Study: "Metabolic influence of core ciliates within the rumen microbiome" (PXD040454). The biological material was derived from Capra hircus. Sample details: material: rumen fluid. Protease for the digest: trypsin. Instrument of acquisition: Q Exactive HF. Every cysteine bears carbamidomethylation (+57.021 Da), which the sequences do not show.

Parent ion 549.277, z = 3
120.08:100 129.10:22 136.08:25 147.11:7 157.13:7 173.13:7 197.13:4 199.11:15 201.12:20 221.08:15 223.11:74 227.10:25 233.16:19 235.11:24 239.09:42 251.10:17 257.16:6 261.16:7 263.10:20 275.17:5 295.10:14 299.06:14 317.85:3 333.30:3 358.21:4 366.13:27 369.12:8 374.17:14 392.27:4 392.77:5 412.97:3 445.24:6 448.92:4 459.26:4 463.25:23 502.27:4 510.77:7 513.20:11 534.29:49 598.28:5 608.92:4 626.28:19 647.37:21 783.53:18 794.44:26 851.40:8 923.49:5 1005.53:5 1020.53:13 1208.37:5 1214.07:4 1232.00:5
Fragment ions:
- 147.11: y1 +K
- 275.17: y2 +Q
- 463.25: y4 +ST
- 534.29: y5 +A
- 647.37: y6 +L
- 794.44: y7 +F
- 923.49: y8 +E
- 1020.53: y9 +P
- 510.77: y9^2
- 251.10: b2 +SY
- 366.13: b3 +D
- 513.20: b4 +F
- 626.28: b5 +L
- 129.10: y1-H2O
- 257.16: y2-H2O
- 358.21: y3-H2O
- 445.24: y4-H2O
- 223.11: a2
- 598.28: a5
- 199.11: int(PE-CO)
- 227.10: int(PE)
- 233.16: int(FL-CO)
- 235.11: int(DF-CO)
- 261.16: int(FL)
- 263.10: int(DF)
- 374.17: int(PEF)
- 120.08: imm. F
- 136.08: imm. Y
Putative peptide: SYDFLPEFLASTQK, 99%
Monoisotopic mass: 1644.8035 Da | Backbone bonds with an ion: 11 of 13 | Precursor neutral mass: 1644.809 Da